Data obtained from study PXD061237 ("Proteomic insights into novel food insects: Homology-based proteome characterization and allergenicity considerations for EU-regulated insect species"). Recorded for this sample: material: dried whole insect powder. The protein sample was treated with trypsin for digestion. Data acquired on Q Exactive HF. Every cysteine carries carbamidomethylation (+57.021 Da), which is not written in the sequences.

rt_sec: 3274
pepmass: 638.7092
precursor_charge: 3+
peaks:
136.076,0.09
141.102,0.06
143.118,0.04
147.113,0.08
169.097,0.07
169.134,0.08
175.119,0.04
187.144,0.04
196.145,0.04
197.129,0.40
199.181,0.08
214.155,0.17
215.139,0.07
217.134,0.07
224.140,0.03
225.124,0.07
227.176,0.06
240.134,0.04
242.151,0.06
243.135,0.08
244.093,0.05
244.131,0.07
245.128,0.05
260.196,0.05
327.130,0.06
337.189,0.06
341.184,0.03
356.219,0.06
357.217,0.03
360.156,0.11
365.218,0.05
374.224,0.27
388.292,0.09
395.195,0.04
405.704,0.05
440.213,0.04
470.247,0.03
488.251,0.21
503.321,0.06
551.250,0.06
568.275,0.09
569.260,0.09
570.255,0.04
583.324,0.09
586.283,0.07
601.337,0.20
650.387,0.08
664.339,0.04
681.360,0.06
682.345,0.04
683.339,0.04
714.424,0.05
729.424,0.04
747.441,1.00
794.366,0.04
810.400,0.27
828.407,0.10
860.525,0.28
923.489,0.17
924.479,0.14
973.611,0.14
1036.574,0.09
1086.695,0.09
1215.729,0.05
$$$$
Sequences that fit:
  QIENTLELLLPFDKLK | very high
Modified residues: none
Molecular formula: C89H148N20O26
Monoisotopic mass: 1913.0874 Da
Precursor error: +9.6 ppm
Bond coverage: 12 of 15
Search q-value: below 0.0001
Source protein: Apolipophorins (Q9U943)
Protein positions: 1707-1722
Measured neutral mass: 1913.106 Da
Identified fragments: 147.113 is y1 | 187.144 is internal TL-CO | 197.129 is internal TL-H2O | 199.181 is internal LL-CO | 214.155 is a2 | 215.139 is internal TL | 217.134 is internal PF-CO | 224.140 is b2-H2O | 225.124 is b2-NH3 | 227.176 is internal LL | 242.151 is b2 | 243.135 is internal IE | 244.093 is internal EN | 244.131 is internal DK | 245.128 is internal PF | 260.196 is y2 | 356.219 is internal LEL | 360.156 is internal PFD | 365.218 is y6-H2O 2+ | 374.224 is y6 2+ | 388.292 is y3 | 488.251 is internal PFDK | 503.321 is y4 | 568.275 is b5-H2O | 569.260 is b5-NH3 | 586.283 is b5 | 601.337 is internal PFDKL | 650.387 is y5 | 681.360 is b6-H2O | 682.345 is b6-NH3 | 729.424 is y6-H2O | 747.441 is y6 | 810.400 is b7-H2O | 828.407 is b7 | 860.525 is y7 | 923.489 is b8-H2O | 973.611 is y8 | 1036.574 is b9-H2O | 1086.695 is y9 | 1215.729 is y10